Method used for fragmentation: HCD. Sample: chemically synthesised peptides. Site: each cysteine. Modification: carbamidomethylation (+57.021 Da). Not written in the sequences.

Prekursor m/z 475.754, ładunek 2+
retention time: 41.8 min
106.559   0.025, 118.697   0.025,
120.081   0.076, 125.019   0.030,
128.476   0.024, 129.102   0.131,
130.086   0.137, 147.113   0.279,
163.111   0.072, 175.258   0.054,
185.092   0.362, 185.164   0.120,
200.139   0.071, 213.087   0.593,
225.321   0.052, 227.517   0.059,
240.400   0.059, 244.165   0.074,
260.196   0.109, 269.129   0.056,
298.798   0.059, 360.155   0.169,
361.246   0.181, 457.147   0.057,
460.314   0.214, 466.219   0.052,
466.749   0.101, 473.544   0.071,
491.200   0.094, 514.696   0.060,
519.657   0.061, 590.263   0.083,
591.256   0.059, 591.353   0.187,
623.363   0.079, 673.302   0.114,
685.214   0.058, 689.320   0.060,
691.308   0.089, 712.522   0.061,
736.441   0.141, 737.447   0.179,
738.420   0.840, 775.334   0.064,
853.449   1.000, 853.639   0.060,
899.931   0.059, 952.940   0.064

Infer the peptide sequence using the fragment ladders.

The precursor at m/z 475.754, charge 2+, has a neutral mass of 949.493 Da.

y series, reading in from the C-terminus, initial value water plus a proton (19.018):
y1 147.113: +128.095 = K
y2 260.196: +113.083 = L/I
y3 361.246: +101.050 = T
y4 460.314: +99.068 = V
y5 591.353: +131.039 = M
y6 738.420: +147.067 = F
y7 853.449: +115.029 = D
Step from the final y ion to the whole peptide (MH+): 97.05 = P

b series read N-terminus first; origin at a proton (1.007):
b2 213.087: +212.080 = a mass that would fit D + P
b3 360.155: +147.068 = F
b4 491.200: +131.045 = M
b5 590.263: +99.063 = V
b6 691.308: +101.045 = T
Difference between MH+ less water and the last b ion: 241.18 = a mass that would fit K + L/I

The match is the peptide PDFMVTLK. Its calculated mass is 949.494 Da. These steps cannot tell L from I.

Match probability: 99%
Matched peaks: immonium F = 120.08, y1-H2O = 129.10, y1-NH3 = 130.09, y1 = 147.11, a2 = 185.09, b2 = 213.09, y2 = 260.20, b3 = 360.16, y3 = 361.25, y4 = 460.31, precursor-H2O²⁺ = 466.75, b4 = 491.20, b5 = 590.26, y5 = 591.35, b6-H2O = 673.30, b6 = 691.31, y6 = 738.42, y7 = 853.45